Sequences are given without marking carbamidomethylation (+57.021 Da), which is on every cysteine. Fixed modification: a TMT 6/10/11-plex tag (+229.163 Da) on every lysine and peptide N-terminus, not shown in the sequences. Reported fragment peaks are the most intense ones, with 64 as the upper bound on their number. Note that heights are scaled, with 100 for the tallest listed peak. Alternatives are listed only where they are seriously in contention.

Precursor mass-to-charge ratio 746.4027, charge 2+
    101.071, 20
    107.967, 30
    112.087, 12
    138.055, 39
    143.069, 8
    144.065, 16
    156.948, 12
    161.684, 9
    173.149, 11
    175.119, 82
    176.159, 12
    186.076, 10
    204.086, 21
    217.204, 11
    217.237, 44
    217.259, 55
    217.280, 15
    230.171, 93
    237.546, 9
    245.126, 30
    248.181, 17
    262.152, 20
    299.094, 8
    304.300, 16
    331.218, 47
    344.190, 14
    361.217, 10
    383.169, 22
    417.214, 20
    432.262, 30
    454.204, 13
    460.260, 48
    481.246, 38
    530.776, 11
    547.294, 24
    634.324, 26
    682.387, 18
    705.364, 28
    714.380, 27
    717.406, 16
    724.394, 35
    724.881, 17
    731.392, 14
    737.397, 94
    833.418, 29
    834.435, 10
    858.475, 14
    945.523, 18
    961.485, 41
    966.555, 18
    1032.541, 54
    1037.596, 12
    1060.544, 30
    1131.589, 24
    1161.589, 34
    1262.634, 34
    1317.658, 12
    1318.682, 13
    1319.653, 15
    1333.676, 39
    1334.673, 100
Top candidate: TESSAQQVAVSR [firm]
Modifications: only the fixed ones
Formula: C58[13C]4H107N18[15N]O23
Calculated monoisotopic mass: 1490.7892 Da
Error: +1.1 ppm
Matched intensity: 50%
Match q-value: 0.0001
Protein match: Bromodomain-containing protein 2 (Brd2, Q6MGA9)
Position in protein: 759-770
What each peak is:
737.397: precursor-H2O++
230.171: tag ion
175.119: y1
1032.541: y10
460.260: b2
331.218: b1
961.485: b7
1161.589: y11
245.126: y2-NH3
432.262: y4
1060.544: b8
833.418: b6
705.364: b5
634.324: b4
547.294: b3
1131.589: b9
101.071: imm(Q)
262.152: y2
945.523: y9
344.190: y3-NH3
858.475: y8
112.087: imm(R-NH3)
361.217: y3

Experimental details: Derived from Rattus norvegicus. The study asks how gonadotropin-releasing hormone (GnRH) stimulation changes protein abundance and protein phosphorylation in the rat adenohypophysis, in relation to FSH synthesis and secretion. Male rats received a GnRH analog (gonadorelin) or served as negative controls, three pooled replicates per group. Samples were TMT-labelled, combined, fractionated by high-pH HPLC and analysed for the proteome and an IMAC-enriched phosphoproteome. Conditions of this sample: material: adenohypophysis; multiplexed conditions: negative control and GnRH (gonadorelin) treated. The digest was prepared with trypsin. Which instrument and fragmentation? Q Exactive HF and HCD.